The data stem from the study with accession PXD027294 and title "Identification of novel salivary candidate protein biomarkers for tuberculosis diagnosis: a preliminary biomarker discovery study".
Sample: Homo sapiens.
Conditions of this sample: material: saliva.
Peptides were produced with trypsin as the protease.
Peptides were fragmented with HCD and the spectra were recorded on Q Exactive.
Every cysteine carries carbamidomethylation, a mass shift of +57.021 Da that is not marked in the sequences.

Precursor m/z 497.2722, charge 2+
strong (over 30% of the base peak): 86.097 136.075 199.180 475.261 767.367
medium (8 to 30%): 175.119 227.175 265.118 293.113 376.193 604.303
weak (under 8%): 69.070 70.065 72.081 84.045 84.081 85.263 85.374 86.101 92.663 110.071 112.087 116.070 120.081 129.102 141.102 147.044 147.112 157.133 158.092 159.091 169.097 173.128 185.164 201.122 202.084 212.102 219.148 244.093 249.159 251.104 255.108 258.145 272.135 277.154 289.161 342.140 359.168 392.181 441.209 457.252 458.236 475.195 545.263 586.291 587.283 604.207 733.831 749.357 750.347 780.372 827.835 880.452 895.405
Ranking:
- LIYEVSNR [secure]
Modified residues: none
Error: +0.8 ppm
Bonds covered: 7 of 7
Observed mass: 992.530 Da
Peptide ends: one end was not made by the enzyme
Residues the ladder does not order: none
Ions assigned:
175.12: y1 +R
289.16: y2 +N
376.19: y3 +S
475.26: y4 +V
604.30: y5 +E
767.37: y6 +Y
880.45: y7 +I
227.18: b2 +LI
158.09: y1-NH3
272.14: y2-NH3
359.17: y3-NH3
457.25: y4-H2O
458.24: y4-NH3
586.29: y5-H2O
587.28: y5-NH3
749.36: y6-H2O
750.35: y6-NH3
199.18: a2
202.08: internal SN
249.16: internal IY-CO
265.12: internal YE-CO
277.15: internal IY
293.11: internal YE
392.18: internal YEV
72.08: immonium V
84.05: immonium E-H2O
86.10: immonium L/I
112.09: immonium R-NH3
136.08: immonium Y